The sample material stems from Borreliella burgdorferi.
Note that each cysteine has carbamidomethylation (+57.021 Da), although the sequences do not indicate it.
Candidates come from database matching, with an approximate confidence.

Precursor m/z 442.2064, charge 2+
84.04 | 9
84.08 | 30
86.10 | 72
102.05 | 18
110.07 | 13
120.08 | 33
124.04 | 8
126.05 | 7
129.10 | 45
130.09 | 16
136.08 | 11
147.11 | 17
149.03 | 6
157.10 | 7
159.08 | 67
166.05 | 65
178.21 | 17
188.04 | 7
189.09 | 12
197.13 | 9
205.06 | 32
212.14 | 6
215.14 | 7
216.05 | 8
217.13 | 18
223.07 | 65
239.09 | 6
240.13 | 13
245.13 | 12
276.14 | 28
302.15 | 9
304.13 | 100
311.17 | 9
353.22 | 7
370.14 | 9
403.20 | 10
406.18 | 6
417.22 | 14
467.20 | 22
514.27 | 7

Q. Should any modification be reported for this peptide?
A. Yes. The peptide carries the following: oxidation on M1 and oxidation on M8.

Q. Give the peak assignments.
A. 166.05 -> y1, 223.07 -> y2, 370.14 -> y3, 467.20 -> y4, 205.06 -> b2, 304.13 -> b3, 417.22 -> b4, 514.27 -> b5, 102.05 -> y1-64, 159.08 -> y2-64, 403.20 -> y4-64, 240.13 -> b3-64, 353.22 -> b4-64, 276.14 -> a3, 129.10 -> internal GV-28, 157.10 -> internal GV, 217.13 -> internal PF-28, 245.13 -> internal PF, 302.15 -> internal PFG, 86.10 -> imm(L/I), 120.08 -> imm(F)

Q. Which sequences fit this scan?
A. M[Oxidation]GVLPFGM[Oxidation]
Conf.: 0.99

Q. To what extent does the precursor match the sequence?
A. The calculated m/z comes out at 442.2063, for an error of +0.3 ppm.

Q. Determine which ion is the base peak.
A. m/z 304.13 represents b3, namely the first 3 residues (MGV), charge 1+.

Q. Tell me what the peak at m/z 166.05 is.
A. m/z 166.05 is assigned as y1, that is, the last residue (M), charge 1+.